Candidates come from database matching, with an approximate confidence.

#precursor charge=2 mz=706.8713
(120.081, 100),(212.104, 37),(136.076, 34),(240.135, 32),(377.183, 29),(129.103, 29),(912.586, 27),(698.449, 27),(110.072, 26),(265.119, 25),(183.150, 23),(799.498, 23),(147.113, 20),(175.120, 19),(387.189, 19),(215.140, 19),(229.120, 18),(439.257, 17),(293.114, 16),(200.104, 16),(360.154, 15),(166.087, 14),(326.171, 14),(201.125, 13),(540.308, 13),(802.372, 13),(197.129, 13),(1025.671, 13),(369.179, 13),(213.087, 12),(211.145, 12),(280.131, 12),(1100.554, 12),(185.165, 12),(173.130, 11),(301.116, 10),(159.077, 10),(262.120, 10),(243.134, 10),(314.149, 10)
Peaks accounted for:
120.08: imm(F)
175.12: y1
200.10: b2
1100.55: y10
Best candidate: AQLGAFFSAMTIR
Match probability: 90%
Modifications: none; Formula: C64H101N17O17S; Precursor mass error: -0.1 ppm; Explained intensity: 18%; Bond coverage: 3 of 12; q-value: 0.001; Order taken from the database: A1-Q2, G4-I12

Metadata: Cleavage enzyme: trypsin. Precursors were fragmented using HCD.